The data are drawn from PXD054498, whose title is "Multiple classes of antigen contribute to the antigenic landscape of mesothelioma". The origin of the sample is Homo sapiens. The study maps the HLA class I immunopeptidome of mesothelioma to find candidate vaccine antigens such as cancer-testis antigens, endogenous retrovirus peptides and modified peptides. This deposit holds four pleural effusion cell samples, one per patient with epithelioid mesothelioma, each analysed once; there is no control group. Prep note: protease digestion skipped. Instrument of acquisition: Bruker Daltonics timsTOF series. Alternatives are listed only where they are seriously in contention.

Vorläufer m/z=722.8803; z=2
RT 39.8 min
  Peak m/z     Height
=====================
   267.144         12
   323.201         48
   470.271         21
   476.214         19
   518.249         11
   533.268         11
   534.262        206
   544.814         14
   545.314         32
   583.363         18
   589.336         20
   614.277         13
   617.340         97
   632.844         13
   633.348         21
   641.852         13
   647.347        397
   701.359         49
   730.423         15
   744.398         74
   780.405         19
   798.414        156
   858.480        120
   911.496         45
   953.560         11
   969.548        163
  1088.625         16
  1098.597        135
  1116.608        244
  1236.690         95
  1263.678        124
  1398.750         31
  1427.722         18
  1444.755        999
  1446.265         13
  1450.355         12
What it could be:
- RVYDIPPKFFY: 0.99
Mods: none
Chemical formula: C73H101N15O16
Monoisotopic mass: 1443.7551 Da
Explained intensity: 85%
Protein match: NADPH oxidase 2 (CYBB, P04839)
Species: Homo sapiens
Stretches of unproven order: R1-D4, P7-K8
Peak labels: internal PPK = 323.201, internal PPKF = 470.271, y3 = 476.214, b4 = 534.262, internal PPKFF = 617.340, b5 = 647.347, y5 = 701.359, b6 = 744.398, y6 = 798.414, y7 = 911.496, b8 = 969.548, a9 = 1088.625, b9-H2O = 1098.597, b9 = 1116.608, b10 = 1263.678, precursor = 1444.755